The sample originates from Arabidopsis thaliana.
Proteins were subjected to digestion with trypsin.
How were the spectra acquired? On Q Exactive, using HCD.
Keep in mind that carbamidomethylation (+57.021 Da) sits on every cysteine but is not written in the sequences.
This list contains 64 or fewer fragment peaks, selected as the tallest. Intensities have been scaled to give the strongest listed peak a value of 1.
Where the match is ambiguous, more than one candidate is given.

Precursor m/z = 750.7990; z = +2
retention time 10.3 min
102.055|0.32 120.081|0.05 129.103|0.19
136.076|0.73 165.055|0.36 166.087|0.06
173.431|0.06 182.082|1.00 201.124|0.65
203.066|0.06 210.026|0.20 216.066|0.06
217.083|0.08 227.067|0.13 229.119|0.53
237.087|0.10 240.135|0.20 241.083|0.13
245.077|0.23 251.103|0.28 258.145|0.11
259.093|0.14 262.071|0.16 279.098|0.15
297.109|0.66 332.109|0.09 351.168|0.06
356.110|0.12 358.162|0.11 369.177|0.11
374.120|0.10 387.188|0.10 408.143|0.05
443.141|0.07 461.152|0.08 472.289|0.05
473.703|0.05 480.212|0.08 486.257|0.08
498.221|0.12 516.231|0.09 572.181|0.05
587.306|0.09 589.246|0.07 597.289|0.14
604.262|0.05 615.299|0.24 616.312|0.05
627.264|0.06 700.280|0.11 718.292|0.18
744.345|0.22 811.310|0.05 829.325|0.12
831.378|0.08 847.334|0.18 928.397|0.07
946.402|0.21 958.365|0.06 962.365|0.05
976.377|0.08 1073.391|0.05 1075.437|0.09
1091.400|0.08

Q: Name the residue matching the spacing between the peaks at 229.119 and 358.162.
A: Delta = 129.043; match: glutamate (E) (residue mass 129.043).

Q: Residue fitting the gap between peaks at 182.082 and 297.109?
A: The step is 115.027; aspartate (D) has residue mass 115.027 and matches it.

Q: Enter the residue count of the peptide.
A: Number of residues: 12.

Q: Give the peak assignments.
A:
  182.082 y1
  297.109 y2
  229.119 b2
  358.162 b3
  486.257 b4
  615.299 b5
  744.345 b6
  831.378 b7
  946.402 b8
  473.703 b8(2+)
  1075.437 b9
  279.098 y2-H2O
  408.143 y3-H2O
  597.289 b5-H2O
  928.397 b8-H2O
  201.124 a2
  587.306 a5
  203.066 SD internal
  217.083 ES internal
  227.067 DE-H2O internal
  240.135 EK-H2O internal
  241.083 EE-H2O internal
  245.077 DE internal
  258.145 EK internal
  259.093 EE internal
  332.109 ESD internal
  356.110 DEE-H2O internal
  369.177 EEK-H2O internal
  374.120 DEE internal
  387.188 EEK internal
  461.152 EESD internal
  516.231 EEKE internal
  102.055 immonium E
  136.076 immonium Y

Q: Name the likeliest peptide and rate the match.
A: VEEKEESDEEDY
Probability correct: 0.99
Close rivals: none

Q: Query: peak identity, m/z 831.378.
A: Ion: b7. m/z: 831.378. Corresponds to the first 7 residues (VEEKEES), charge 1+.